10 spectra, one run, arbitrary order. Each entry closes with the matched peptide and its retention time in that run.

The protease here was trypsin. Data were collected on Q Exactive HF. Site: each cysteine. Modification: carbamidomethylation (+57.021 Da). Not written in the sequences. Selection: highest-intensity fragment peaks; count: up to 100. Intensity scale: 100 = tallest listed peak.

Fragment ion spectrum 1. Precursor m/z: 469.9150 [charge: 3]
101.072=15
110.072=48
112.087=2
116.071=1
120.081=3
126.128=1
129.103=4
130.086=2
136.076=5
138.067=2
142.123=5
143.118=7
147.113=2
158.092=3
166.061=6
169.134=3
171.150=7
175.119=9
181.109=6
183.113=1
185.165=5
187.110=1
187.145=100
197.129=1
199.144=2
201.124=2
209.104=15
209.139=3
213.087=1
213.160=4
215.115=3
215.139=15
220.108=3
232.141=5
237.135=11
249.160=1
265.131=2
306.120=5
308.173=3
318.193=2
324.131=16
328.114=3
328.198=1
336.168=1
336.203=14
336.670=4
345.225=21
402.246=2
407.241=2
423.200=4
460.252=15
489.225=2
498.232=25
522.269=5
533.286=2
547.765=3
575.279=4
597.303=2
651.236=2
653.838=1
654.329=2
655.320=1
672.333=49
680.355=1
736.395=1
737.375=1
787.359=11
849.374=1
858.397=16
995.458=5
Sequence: TLVVHADPDDLGR - 99%
Ions assigned: 175.119 [y1]; 232.141 [y2]; 345.225 [y3]; 460.252 [y4]; 575.279 [y5]; 672.333 [y6]; 336.670 [y6²⁺]; 787.359 [y7]; 858.397 [y8]; 995.458 [y9]; 498.232 [y9²⁺]; 547.765 [y10²⁺]; 597.303 [y11²⁺]; 653.838 [y12²⁺]; 215.139 [b2]; 736.395 [b7]; 158.092 [y1-NH3]; 215.115 [y2-NH3]; 328.198 [y3-NH3]; 489.225 [y9-H2O²⁺]; 197.129 [b2-H2O]; 187.145 [a2]; 171.150 [int VV-CO]; 181.109 [int HA-CO]; 185.165 [int LV-CO]; 199.144 [int VV]; 209.104 [int HA]; 209.139 [int VH-CO]; 213.087 [int DP]; 213.160 [int LV]; 237.135 [int VH]; 308.173 [int VHA]; 324.131 [int HAD]; 328.114 [int DPD]; 336.203 [int VVH]; 407.241 [int VVHA]; 423.200 [int VHAD]; 110.072 [imm H]; 112.087 [imm R-NH3]
Eluted at 26.2 min

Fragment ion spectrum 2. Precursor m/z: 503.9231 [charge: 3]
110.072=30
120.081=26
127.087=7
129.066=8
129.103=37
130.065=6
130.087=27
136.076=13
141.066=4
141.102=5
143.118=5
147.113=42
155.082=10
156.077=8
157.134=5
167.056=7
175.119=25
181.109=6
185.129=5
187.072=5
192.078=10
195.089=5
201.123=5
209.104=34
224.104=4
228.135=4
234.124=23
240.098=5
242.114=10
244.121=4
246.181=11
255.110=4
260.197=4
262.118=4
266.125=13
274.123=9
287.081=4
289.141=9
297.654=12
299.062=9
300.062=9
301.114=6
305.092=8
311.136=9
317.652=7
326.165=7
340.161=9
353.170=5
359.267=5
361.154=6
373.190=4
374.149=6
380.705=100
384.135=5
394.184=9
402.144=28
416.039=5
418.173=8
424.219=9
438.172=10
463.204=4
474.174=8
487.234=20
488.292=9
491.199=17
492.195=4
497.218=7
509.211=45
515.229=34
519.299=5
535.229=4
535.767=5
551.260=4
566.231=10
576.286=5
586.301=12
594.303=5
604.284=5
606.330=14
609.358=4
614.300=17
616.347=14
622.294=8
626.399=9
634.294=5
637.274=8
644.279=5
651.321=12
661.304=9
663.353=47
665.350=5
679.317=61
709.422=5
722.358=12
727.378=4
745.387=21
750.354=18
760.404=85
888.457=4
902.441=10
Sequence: AHGQDLGAPGSCLVK - 99%
Ions assigned: 147.113 [y1]; 246.181 [y2]; 359.267 [y3]; 519.299 [y4]; 606.330 [y5]; 663.353 [y6]; 760.404 [y7]; 380.705 [y7²⁺]; 888.457 [y9]; 209.104 [b2]; 266.125 [b3]; 394.184 [b4]; 509.211 [b5]; 255.110 [b5²⁺]; 622.294 [b6]; 679.317 [b7]; 340.161 [b7²⁺]; 750.354 [b8]; 129.103 [y1-H2O]; 130.087 [y1-NH3]; 614.300 [y12-NH3²⁺]; 491.199 [b5-H2O]; 604.284 [b6-H2O]; 661.304 [b7-H2O]; 487.234 [b11-H2O²⁺]; 181.109 [a2]; 594.303 [a6]; 651.321 [a7]; 722.358 [a8]; 127.087 [int PG-CO]; 129.066 [int GA]; 155.082 [int PG]; 195.089 [int HG]; 224.104 [int PGS-H2O]; 242.114 [int PGS]; 274.123 [int CL]; 287.081 [int GSC-H2O]; 301.114 [int GQD]; 305.092 [int GSC]; 361.154 [int SCL]; 373.190 [int CLV]; 402.144 [int PGSC]; 418.173 [int GSCL]; 438.172 [int HGQD]; 515.229 [int PGSCL]; 110.072 [imm H]
Eluted at 22.2 min

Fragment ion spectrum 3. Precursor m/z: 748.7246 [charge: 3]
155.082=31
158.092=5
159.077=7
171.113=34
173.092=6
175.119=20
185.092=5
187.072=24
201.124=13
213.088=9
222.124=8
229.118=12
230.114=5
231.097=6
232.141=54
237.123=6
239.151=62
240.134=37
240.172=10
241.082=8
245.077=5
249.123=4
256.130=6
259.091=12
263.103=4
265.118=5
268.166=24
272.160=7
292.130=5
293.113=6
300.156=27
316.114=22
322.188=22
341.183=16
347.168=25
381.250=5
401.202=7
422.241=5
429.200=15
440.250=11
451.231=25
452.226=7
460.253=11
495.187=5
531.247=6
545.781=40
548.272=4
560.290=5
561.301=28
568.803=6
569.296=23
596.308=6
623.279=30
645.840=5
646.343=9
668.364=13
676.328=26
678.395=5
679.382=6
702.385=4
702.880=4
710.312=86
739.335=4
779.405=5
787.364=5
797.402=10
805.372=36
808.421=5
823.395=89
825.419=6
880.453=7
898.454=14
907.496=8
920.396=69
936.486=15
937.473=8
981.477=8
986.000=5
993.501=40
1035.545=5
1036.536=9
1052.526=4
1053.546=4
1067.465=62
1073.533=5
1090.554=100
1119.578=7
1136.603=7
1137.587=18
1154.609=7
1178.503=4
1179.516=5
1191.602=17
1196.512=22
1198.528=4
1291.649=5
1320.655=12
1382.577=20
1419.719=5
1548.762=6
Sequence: QKPDKVEVETPGILSGDEFR - 99%
Ions assigned: 175.119 [y1]; 322.188 [y2]; 451.231 [y3]; 623.279 [y5]; 710.312 [y6]; 823.395 [y7]; 936.486 [y8]; 993.501 [y9]; 1090.554 [y10]; 545.781 [y10²⁺]; 1191.602 [y11]; 596.308 [y11²⁺]; 1320.655 [y12]; 1419.719 [y13]; 1548.762 [y14]; 1154.609 [b10]; 158.092 [y1-NH3]; 1073.533 [y10-NH3]; 937.473 [y17-NH3²⁺]; 239.151 [b2-H2O]; 240.134 [b2-NH3]; 678.395 [b6-H2O]; 679.382 [b6-NH3]; 808.421 [b7-NH3]; 907.496 [b8-NH3]; 1035.545 [b9-H2O]; 1036.536 [b9-NH3]; 1136.603 [b10-H2O]; 1137.587 [b10-NH3]; 568.803 [b10-H2O²⁺]; 569.296 [b10-NH3²⁺]; 1291.649 [b12-NH3]; 645.840 [b12-H2O²⁺]; 702.385 [b13-H2O²⁺]; 702.880 [b13-NH3²⁺]; 155.082 [int PG]; 185.092 [int PD-CO]; 201.124 [int LS]; 213.088 [int PD]; 229.118 [int VE]; 231.097 [int ET]; 245.077 [int DE]; 256.130 [int TPG]; 268.166 [int PGI]; 341.183 [int KPD]; 381.250 [int PGIL]; 440.250 [int PDKV]; 668.364 [int PDKVEV]
Likely also present: LGEEFDEDTLDGR (2+, m/z 748.33): 171.113 [b2]; 232.141 [y2]; 300.156 [b3]; 347.168 [y3]; 429.200 [b4]; 460.253 [y4]; 561.301 [y5]; 676.328 [y6]; 805.372 [y7]; 920.396 [y8]; 1067.465 [y9]; 1196.512 [y10]; 1382.577 [y12]
Eluted at 32.7 min

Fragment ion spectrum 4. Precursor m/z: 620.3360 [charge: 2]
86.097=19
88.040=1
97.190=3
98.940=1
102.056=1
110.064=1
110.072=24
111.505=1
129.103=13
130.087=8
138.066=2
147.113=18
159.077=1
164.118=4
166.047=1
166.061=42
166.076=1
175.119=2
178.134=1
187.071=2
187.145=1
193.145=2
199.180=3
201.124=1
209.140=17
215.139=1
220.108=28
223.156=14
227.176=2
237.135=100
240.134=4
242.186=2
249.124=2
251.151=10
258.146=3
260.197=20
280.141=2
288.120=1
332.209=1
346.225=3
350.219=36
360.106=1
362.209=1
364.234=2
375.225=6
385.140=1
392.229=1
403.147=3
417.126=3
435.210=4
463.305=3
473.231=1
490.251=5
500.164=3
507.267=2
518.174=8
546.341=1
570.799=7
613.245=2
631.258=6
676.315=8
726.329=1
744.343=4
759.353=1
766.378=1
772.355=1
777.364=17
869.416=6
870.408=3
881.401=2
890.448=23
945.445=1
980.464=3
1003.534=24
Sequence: VHIITGEDDLK - 99%
Ions assigned: 147.113 [y1]; 260.197 [y2]; 375.225 [y3]; 490.251 [y4]; 676.315 [y6]; 777.364 [y7]; 890.448 [y8]; 1003.534 [y9]; 570.799 [y10²⁺]; 237.135 [b2]; 350.219 [b3]; 463.305 [b4]; 980.464 [b9]; 129.103 [y1-H2O]; 130.087 [y1-NH3]; 242.186 [y2-H2O]; 759.353 [y7-H2O]; 332.209 [b3-H2O]; 546.341 [b5-H2O]; 209.140 [a2]; 159.077 [int TG]; 187.071 [int GE]; 187.145 [int IT-CO]; 199.180 [int II-CO]; 215.139 [int IT]; 223.156 [int HI-CO]; 227.176 [int II]; 251.151 [int HI]; 288.120 [int TGE]; 360.106 [int EDD]; 364.234 [int HII]; 403.147 [int TGED]; 417.126 [int GEDD]; 86.097 [imm L/I]; 88.040 [imm D]; 102.056 [imm E]; 110.072 [imm H]
Eluted at 22.8 min

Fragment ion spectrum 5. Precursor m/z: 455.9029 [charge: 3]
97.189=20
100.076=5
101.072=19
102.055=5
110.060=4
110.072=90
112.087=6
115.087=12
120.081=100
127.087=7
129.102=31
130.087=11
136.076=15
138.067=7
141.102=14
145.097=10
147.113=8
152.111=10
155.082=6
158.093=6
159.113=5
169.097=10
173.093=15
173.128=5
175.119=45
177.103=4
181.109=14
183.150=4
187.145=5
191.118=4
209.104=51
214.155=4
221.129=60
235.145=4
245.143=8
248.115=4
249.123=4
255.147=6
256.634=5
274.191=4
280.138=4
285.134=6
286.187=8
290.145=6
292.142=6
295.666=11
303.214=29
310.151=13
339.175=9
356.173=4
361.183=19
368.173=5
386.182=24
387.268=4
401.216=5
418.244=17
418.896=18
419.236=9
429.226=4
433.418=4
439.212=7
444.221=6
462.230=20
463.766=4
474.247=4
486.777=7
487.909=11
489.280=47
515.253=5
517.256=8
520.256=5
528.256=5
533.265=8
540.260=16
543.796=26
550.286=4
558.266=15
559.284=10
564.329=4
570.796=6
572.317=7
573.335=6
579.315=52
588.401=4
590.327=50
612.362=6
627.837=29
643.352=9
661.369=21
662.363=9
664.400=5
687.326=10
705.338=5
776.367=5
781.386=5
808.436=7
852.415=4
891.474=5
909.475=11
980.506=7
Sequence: TFHATFATADRK - 99%
Ions assigned: 147.113 [y1]; 303.214 [y2]; 152.111 [y2²⁺]; 418.244 [y3]; 489.280 [y4]; 245.143 [y4²⁺]; 590.327 [y5]; 295.666 [y5²⁺]; 661.369 [y6]; 808.436 [y7]; 909.475 [y8]; 980.506 [y9]; 559.284 [y10²⁺]; 249.123 [b2]; 386.182 [b3]; 558.266 [b5]; 705.338 [b6]; 776.367 [b7]; 439.212 [b8²⁺]; 129.102 [y1-H2O]; 130.087 [y1-NH3]; 286.187 [y2-NH3]; 401.216 [y3-NH3]; 572.317 [y5-H2O]; 643.352 [y6-H2O]; 891.474 [y8-H2O]; 550.286 [y10-H2O²⁺]; 368.173 [b3-H2O]; 540.260 [b5-H2O]; 687.326 [b6-H2O]; 221.129 [a2]; 145.097 [int AT-CO]; 155.082 [int AT-H2O]; 173.093 [int AT]; 181.109 [int HA-CO]; 209.104 [int HA]; 285.134 [int FH]; 292.142 [int HAT-H2O]; 310.151 [int HAT]; 356.173 [int FHA]; 444.221 [int TADR]; 110.072 [imm H]; 112.087 [imm R-NH3]; 120.081 [imm F]
Eluted at 17.5 min

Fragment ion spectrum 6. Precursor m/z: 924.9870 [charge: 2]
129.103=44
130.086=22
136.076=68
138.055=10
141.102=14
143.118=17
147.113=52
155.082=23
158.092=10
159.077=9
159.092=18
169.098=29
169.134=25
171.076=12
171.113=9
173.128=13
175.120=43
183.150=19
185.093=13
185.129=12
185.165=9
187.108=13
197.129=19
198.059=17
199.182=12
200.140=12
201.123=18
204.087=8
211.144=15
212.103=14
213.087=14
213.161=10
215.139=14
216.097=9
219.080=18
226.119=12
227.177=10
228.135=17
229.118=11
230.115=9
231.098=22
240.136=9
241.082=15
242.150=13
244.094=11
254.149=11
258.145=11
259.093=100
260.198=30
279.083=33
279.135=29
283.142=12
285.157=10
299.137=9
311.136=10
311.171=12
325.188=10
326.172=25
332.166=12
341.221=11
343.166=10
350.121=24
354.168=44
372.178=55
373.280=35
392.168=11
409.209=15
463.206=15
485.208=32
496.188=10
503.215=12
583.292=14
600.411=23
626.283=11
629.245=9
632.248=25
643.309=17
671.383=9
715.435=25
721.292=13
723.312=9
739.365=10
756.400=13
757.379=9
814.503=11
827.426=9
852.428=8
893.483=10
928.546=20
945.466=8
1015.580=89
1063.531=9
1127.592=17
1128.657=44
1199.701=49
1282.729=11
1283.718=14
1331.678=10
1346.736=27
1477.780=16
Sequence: EEIMM[Oxidation]ALSNVDNILIK - 99%
Ions assigned: 147.113 [y1]; 260.198 [y2]; 373.280 [y3]; 600.411 [y5]; 715.435 [y6]; 814.503 [y7]; 928.546 [y8]; 1015.580 [y9]; 1128.657 [y10]; 1199.701 [y11]; 1346.736 [y12]; 1477.780 [y13]; 259.093 [b2]; 372.178 [b3]; 503.215 [b4]; 721.292 [b6]; 129.103 [y1-H2O]; 130.086 [y1-NH3]; 241.082 [b2-H2O]; 354.168 [b3-H2O]; 485.208 [b4-H2O]; 632.248 [b5-H2O]; 231.098 [a2]; 332.166 [int M[Oxidation]AL]; 341.221 [int NIL]; 350.121 [int MM[Oxidation]A]; 392.168 [int IMM[Oxidation]]; 463.206 [int IMM[Oxidation]A]
Eluted at 53.6 min

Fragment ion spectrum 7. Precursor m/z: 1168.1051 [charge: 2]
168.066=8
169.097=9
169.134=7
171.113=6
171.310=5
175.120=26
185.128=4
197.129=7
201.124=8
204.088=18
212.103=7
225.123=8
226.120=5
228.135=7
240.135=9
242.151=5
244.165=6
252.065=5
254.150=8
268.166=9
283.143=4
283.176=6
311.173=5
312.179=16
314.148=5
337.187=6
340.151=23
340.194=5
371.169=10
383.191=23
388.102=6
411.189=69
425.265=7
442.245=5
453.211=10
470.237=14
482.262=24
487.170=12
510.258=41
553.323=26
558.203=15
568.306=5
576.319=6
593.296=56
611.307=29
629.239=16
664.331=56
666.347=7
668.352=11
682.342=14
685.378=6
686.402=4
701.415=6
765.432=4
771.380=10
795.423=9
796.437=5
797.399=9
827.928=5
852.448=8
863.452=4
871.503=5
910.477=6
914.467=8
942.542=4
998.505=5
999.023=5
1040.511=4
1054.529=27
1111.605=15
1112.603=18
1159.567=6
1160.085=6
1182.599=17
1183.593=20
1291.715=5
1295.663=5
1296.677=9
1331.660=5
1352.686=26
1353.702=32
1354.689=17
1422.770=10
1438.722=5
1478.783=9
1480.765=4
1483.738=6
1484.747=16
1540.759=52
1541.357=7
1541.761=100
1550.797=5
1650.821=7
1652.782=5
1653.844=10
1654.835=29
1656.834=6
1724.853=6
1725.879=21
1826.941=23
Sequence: [Gln->pyro-Glu]-QLDAVTAIGMGLQGSLEDQLHR - 99%
Ions assigned: 175.120 [y1]; 312.179 [y2]; 425.265 [y3]; 553.323 [y4]; 668.352 [y5]; 797.399 [y6]; 910.477 [y7]; 1054.529 [y9]; 1182.599 [y10]; 1295.663 [y11]; 1352.686 [y12]; 1483.738 [y13]; 1540.759 [y14]; 1653.844 [y15]; 225.123 [b2]; 340.151 [b3]; 411.189 [b4]; 510.258 [b5]; 611.307 [b6]; 682.342 [b7]; 795.423 [b8]; 852.448 [b9]; 1040.511 [b11]; 593.296 [b6-H2O]; 664.331 [b7-H2O]; 1650.821 [b17-NH3]; 197.129 [a2]; 383.191 [a4]; 482.262 [a5]; 1159.567 [p-NH3²⁺]; 171.113 [int AV]; 185.128 [int AI]; 201.124 [int VT]; 242.151 [int LQ]; 1183.593 [y10 M+1]
Eluted at 60.7 min

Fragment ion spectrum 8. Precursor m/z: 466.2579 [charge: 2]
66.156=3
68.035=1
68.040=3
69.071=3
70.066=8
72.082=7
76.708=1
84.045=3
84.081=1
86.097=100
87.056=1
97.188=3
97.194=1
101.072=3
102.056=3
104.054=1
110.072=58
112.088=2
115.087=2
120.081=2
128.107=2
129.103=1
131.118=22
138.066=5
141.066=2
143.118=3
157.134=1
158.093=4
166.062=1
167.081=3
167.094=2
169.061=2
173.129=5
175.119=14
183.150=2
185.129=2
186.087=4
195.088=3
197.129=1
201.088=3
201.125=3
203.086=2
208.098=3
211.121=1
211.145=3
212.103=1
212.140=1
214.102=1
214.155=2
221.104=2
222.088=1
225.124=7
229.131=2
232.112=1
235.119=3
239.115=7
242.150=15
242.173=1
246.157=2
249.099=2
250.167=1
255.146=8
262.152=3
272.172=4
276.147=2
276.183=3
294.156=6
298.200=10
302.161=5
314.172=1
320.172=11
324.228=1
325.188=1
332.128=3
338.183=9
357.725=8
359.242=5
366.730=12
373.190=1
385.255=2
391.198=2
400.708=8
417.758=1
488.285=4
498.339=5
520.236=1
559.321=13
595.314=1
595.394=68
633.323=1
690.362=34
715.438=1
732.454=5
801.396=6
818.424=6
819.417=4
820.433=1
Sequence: LQMEIAAR - 95%
Ions assigned: 175.119 [y1]; 246.157 [y2]; 559.321 [y5]; 690.362 [y6]; 818.424 [y7]; 242.150 [b2]; 373.190 [b3]; 158.093 [y1-NH3]; 229.131 [y2-NH3]; 801.396 [y7-NH3]; 400.708 [y7-H2O²⁺]; 225.124 [b2-NH3]; 214.155 [a2]; 314.172 [int EIA]; 84.045 [imm E-H2O]; 86.097 [imm L/I]; 101.072 [imm Q]; 102.056 [imm E]; 104.054 [imm M]; 112.088 [imm R-NH3]
Eluted at 24.8 min

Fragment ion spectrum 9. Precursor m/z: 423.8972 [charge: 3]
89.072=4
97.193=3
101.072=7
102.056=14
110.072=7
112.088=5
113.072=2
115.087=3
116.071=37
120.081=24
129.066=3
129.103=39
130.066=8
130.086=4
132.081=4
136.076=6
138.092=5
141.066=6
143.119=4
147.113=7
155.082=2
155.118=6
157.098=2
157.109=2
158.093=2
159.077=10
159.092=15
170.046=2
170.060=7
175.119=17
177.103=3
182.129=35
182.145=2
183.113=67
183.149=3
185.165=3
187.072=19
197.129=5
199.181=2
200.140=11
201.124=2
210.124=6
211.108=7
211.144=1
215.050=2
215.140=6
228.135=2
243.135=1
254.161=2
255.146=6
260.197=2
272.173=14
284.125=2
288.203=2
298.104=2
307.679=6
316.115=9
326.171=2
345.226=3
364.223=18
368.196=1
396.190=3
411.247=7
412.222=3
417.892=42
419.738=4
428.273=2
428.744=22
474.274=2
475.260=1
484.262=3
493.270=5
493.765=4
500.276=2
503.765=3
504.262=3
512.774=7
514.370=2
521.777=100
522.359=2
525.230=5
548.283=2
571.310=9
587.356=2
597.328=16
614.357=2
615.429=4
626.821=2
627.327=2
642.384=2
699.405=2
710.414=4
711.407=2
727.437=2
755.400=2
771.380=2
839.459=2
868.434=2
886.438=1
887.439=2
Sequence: QVGEELWRPR - 99%
Ions assigned: 175.119 [y1]; 272.173 [y2]; 428.273 [y3]; 614.357 [y4]; 307.679 [y4²⁺]; 727.437 [y5]; 364.223 [y5²⁺]; 428.744 [y6²⁺]; 493.270 [y7²⁺]; 521.777 [y8²⁺]; 571.310 [y9²⁺]; 228.135 [b2]; 548.283 [b9²⁺]; 157.109 [y1-H2O]; 158.093 [y1-NH3]; 254.161 [y2-H2O]; 255.146 [y2-NH3]; 411.247 [y3-NH3]; 597.328 [y4-NH3]; 710.414 [y5-NH3]; 839.459 [y6-NH3]; 419.738 [y6-H2O²⁺]; 484.262 [y7-H2O²⁺]; 512.774 [y8-H2O²⁺]; 210.124 [b2-H2O]; 211.108 [b2-NH3]; 396.190 [b4-H2O]; 525.230 [b5-H2O]; 101.072 [a1]; 200.140 [a2]; 417.892 [p-H2O³⁺]; 129.103 [int VG-CO]; 157.098 [int VG]; 159.077 [int GE-CO]; 187.072 [int GE]; 215.140 [int EL-CO]; 243.135 [int EL]; 298.104 [int GEE-H2O]; 316.115 [int GEE]; 102.056 [imm E]; 112.088 [imm R-NH3]; 159.092 [imm W]
Eluted at 24.5 min

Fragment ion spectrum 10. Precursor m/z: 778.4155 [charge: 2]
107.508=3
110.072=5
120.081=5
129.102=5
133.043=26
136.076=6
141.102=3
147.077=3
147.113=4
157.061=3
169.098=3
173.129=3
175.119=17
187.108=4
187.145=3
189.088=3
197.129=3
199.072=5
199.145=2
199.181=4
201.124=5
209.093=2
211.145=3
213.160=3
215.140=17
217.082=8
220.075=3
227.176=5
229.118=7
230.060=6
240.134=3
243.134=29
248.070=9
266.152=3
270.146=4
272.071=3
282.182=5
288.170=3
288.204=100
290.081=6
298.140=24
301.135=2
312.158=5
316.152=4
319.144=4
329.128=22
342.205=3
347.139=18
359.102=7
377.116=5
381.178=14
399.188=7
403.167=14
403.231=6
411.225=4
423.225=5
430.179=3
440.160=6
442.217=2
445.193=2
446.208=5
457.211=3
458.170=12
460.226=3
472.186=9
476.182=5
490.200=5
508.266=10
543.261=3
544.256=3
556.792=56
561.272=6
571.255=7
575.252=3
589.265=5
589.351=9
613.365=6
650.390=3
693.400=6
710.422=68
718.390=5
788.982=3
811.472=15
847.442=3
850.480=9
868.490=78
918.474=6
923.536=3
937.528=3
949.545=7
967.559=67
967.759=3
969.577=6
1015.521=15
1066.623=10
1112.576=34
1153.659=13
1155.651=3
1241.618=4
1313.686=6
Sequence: IECSVVGTPPIDIR - 99%
Ions assigned: 175.119 [y1]; 288.204 [y2]; 403.231 [y3]; 613.365 [y5]; 710.422 [y6]; 811.472 [y7]; 868.490 [y8]; 967.559 [y9]; 1066.623 [y10]; 1153.659 [y11]; 1313.686 [y12]; 243.134 [b2]; 403.167 [b3]; 490.200 [b4]; 589.265 [b5]; 693.400 [y6-NH3]; 850.480 [y8-H2O]; 949.545 [y9-H2O]; 472.186 [b4-H2O]; 571.255 [b5-H2O]; 215.140 [a2]; 561.272 [a5]; 169.098 [int SV-H2O]; 187.108 [int SV]; 199.145 [int VV]; 201.124 [int ID-CO]; 211.145 [int PI]; 220.075 [int CS-CO]; 229.118 [int ID]; 230.060 [int CS-H2O]; 248.070 [int CS]; 272.071 [int EC-H2O]; 290.081 [int EC]; 329.128 [int CSV-H2O]; 342.205 [int IDI]; 347.139 [int CSV]; 359.102 [int ECS-H2O]; 377.116 [int ECS]; 423.225 [int PPID]; 446.208 [int CSVV]; 476.182 [int ECSV]; 133.043 [imm C(cam)]
Eluted at 37.5 min